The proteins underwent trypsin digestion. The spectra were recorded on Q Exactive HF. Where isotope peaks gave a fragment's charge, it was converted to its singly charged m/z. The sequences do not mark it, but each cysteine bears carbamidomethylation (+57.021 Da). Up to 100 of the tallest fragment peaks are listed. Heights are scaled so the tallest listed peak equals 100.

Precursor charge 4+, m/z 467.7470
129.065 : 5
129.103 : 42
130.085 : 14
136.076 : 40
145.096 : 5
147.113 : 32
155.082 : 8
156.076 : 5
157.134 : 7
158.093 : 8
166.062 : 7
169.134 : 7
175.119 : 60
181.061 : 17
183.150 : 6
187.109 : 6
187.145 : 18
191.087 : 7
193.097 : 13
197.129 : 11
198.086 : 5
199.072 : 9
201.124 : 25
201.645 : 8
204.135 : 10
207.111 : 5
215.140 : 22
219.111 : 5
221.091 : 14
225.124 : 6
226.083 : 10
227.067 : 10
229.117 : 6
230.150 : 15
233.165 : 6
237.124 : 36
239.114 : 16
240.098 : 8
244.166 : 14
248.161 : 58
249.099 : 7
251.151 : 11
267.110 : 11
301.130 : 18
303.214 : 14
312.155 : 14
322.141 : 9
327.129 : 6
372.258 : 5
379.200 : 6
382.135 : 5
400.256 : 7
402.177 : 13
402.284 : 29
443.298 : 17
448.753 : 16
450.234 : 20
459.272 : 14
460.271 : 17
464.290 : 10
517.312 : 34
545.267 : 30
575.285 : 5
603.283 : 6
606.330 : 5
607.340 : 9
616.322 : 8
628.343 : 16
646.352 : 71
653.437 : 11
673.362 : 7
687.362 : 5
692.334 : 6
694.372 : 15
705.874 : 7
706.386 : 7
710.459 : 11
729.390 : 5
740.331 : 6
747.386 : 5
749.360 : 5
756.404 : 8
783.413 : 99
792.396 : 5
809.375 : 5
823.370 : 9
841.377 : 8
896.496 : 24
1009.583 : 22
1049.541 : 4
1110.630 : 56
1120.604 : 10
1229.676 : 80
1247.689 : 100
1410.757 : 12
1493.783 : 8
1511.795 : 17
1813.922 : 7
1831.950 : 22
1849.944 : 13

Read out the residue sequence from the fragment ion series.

The precursor has m/z 467.7470 and charge 4+, which gives a neutral mass of 1866.959 Da.

The y ladder begins at 19.018 (water plus a proton) and is read from the C-terminus:
y1 175.119: +156.101 = R
y2 303.214: +128.095 = K
y3 402.284: +99.070 = V
y4 517.312: +115.028 = D
y5 646.352: +129.040 = E
y6 783.413: +137.061 = H
y7 896.496: +113.083 = L/I
y8 1009.583: +113.087 = L/I
y9 1110.630: +101.047 = T
y10 1247.689: +137.059 = H
y11 1410.757: +163.068 = Y
y12 1511.795: +101.038 = T
From the last y ion to the intact peptide (MH+): 356.17 = residues left unassigned

Together the steps give [356.17 Da]TYHTLLHEDVKR, with each open stretch written as its mass. I and L are not distinguished.

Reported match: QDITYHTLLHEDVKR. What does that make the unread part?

The gap of 356.17 is QDI, calculated 356.170.
Whole peptide: calculated 1866.959 Da, measured 1866.959.

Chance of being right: 99%
Peak annotations: {"175.119": "y1+", "303.214": "y2+", "402.284": "y3+", "201.645": "y3++", "517.312": "y4+", "646.352": "y5+", "783.413": "y6+", "896.496": "y7+", "448.753": "y7++", "1009.583": "y8+", "1110.630": "y9+", "1247.689": "y10+", "1410.757": "y11+", "705.874": "y11++", "1511.795": "y12+", "756.404": "y12++", "158.093": "y1-NH3+", "628.343": "y5-H2O+", "1229.676": "y10-H2O+", "1493.783": "y12-H2O+", "226.083": "b2-H2O+", "227.067": "b2-NH3+", "603.283": "b5-H2O+", "740.331": "b6-H2O+", "187.145": "int(IT-CO)", "197.129": "int(IT-H2O)", "201.124": "int(DI-CO)", "215.140": "int(IT)", "229.117": "int(DI)", "239.114": "int(HT)", "249.099": "int(HE-H2O)", "251.151": "int(LH)", "267.110": "int(HE)", "301.130": "int(YH)", "382.135": "int(HED)", "402.177": "int(TYH)", "136.076": "immonium Y"}